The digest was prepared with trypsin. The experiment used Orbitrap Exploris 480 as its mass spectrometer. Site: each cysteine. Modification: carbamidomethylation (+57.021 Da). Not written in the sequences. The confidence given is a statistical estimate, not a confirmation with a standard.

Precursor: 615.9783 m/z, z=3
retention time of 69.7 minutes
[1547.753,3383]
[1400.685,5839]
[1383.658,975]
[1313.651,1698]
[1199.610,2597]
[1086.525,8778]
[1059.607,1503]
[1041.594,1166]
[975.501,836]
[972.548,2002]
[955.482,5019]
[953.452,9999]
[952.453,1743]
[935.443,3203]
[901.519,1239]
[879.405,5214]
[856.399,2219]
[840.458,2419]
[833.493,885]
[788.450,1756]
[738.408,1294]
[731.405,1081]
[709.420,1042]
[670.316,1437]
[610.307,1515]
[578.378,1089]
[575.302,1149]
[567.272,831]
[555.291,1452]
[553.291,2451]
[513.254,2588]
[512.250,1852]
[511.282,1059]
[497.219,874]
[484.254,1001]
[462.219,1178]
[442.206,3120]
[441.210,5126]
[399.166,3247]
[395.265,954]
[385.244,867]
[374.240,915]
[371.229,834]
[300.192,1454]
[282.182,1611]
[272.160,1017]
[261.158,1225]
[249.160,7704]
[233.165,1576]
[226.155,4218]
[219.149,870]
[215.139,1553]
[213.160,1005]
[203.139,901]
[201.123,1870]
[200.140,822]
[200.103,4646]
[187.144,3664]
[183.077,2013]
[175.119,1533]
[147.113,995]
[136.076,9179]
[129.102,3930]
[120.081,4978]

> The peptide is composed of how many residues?
Residue count: 15.

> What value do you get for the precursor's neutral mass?
The m/z less the proton mass (1.00728), all multiplied by 3, is 1844.913 Da.

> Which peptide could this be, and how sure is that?
AQVFSNIMDMMFKKR (almost certain)

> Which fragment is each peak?
Imm-F at 120.081, y(1) at 175.119, b(2)-NH3 at 183.077, b(2) at 200.103, y(4) at 578.378, precursor-NH3+++ at 610.307, y(5) at 709.420, y(6) at 840.458, y(7) at 955.482, y(8) at 1086.525, y(9) at 1199.610, y(10) at 1313.651, y(11)-NH3 at 1383.658, y(11) at 1400.685, y(12) at 1547.753

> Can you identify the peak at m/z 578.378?
The identity of the m/z 578.378 peak is y(4): the last 4 residues (FKKR), charge 1+.

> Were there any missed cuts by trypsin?
The sequence shows 2: after K13 and K14.

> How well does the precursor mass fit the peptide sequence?
Error in ppm: +1.7 (calculated m/z 615.9773).

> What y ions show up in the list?
y1, y4, y5, y6, y7, y8, y9, y10, y11 and y12.